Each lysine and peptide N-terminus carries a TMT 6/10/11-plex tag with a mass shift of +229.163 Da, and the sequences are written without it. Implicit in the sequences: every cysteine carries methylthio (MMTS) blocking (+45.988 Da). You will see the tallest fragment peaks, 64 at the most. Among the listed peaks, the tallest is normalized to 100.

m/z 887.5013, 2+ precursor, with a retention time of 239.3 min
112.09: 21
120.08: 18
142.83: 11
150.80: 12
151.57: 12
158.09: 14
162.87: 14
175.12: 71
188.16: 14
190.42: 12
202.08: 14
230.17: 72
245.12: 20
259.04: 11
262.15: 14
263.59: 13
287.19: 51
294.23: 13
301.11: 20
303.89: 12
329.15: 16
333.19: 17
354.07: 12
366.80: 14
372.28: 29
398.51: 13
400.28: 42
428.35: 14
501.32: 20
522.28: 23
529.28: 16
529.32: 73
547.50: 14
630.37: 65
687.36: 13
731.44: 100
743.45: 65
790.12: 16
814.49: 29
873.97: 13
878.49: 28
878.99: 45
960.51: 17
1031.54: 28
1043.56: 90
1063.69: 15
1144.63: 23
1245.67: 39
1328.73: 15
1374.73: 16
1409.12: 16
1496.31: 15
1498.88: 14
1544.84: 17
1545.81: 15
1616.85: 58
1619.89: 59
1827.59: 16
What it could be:
  GLETIANDVVSLASR (0.99)
Modifications: only the fixed ones
Precursor mass error: +2.6 ppm
Intensity explained: 66%
Cleavages seen: 11 of 14
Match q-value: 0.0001
Protein: Acetyltransferase component of pyruvate dehydrogenase complex (DLAT, A0A5F9C6Y0)
Protein's organism: Oryctolagus cuniculus
Order taken from the database: N7-D8, V9-S11
Ions assigned:
mz,ion
175.12,y1
262.15,y2
333.19,y3
731.44,y7
960.51,y9
1031.54,y10
1144.63,y11
1245.67,y12
1374.73,y13
287.19,b1
400.28,b2
529.32,b3
630.37,b4
743.45,b5
814.49,b6
1043.56,b8
1328.73,b11
158.09,y1-NH3
245.12,y2-NH3
372.28,a2
501.32,a3
878.49,precursor-H2O²⁺
878.99,precursor-NH3²⁺
301.11,AND internal
329.15,NDV internal
112.09,imm(R-NH3)
230.17,intact tag

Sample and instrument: The analysed material came from Oryctolagus cuniculus. Experimental condition: strain: New Zealand White; material: left ventricular myocardium; tmt channels: daunorubicin-treated and saline control, 3 animals each. Protease for the digest: trypsin. Instrument: Q Exactive; fragmentation: HCD.